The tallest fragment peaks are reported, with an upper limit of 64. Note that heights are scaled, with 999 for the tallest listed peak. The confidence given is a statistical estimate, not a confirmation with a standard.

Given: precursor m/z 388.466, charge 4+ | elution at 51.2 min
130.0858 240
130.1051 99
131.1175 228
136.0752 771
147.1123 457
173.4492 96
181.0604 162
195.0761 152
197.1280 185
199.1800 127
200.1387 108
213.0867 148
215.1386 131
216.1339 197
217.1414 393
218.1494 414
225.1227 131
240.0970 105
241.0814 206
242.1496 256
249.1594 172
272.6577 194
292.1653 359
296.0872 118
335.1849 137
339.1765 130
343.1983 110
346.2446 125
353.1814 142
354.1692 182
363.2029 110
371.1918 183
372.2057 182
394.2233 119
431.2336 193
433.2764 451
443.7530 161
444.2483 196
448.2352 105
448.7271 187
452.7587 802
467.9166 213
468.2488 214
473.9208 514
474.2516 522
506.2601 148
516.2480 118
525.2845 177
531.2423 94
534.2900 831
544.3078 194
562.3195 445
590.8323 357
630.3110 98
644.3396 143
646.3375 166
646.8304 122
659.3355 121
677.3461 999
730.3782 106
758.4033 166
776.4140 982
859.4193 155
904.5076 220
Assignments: y_1+ (147.11) | y_2+ (218.15) | y_3+ (346.24) | y_4+ (433.28) | y_4++ (217.14) | y_5+ (562.32) | y_6+ (677.35) | y_6++ (339.18) | y_7+ (776.41) | y_8+ (904.51) | y_8++ (452.76) | y_9++ (534.29) | y_10++ (590.83) | y_10+++ (394.22) | b_2+ (242.15) | b_3+ (371.19) | y_1-NH3+ (130.09) | y_2-H2O+ (200.14) | y_5-H2O+ (544.31) | y_5-H2O++ (272.66) | y_6-H2O+ (659.34) | y_8-H2O++ (443.75) | y_8-NH3++ (444.25) | y_9-H2O++ (525.28) | b_2-NH3+ (225.12) | b_3-H2O+ (353.18) | b_3-NH3+ (354.17) | b_5-NH3+ (630.31) | b_6-NH3+ (758.40) | a_3+ (343.20) | int SK (216.13) | int YK (292.17) | int YKVD (506.26) | imm(Y) (136.08)
Top hit: LQELYKVDESKAK, firm, 99%
Modifications: none | Calculated mass: 1549.8352 Da | Matched intensity: 68% | Backbone bonds with an ion: 11 of 12 | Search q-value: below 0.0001 | Precursor neutral mass: 1549.835 Da | Residues the ladder does not order: L1-Q2

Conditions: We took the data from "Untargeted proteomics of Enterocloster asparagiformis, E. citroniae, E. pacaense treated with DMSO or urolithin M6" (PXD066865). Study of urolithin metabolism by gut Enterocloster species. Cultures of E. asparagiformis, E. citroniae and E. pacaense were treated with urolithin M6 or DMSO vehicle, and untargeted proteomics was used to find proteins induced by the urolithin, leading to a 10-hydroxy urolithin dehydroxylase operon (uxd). Enzyme used for proteolysis: trypsin. Data acquired on Orbitrap Fusion.